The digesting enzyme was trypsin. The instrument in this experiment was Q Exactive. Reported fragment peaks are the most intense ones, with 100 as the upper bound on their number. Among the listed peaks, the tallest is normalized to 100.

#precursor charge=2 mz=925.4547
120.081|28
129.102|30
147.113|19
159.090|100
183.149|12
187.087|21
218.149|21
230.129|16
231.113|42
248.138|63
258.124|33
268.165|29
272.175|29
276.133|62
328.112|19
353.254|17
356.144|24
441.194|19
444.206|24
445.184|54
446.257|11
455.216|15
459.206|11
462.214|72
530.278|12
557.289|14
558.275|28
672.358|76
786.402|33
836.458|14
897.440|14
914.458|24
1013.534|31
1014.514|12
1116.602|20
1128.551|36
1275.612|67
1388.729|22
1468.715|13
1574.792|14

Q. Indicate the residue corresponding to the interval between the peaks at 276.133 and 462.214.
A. For a gap of 186.081, the match is tryptophan (W), with residue mass 186.079.

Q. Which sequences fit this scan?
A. QFWIFDVQNPEEVAK (high, 99%)

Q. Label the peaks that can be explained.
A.
- 159.090: Imm-W
- 672.358: y6
- 462.214: b3
- 1275.612: b10
- 248.138: a2
- 276.133: b2
- 445.184: b3-NH3
- 1128.551: y10
- 258.124: b2-H2O
- 786.402: y7
- 1013.534: y9
- 129.102: y1-H2O
- 120.081: Imm-F
- 558.275: b4-NH3
- 356.144: internal PEE
- 444.206: b3-H2O
- 914.458: y8
- 1388.729: y12
- 218.149: y2
- 147.113: y1
- 455.216: internal PEEV
- 1574.792: y13
- 897.440: y8-NH3
- 557.289: b4-H2O
- 446.257: y4

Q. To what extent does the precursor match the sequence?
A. Referenced to the computed m/z of 925.4596, the error is -5.3 ppm.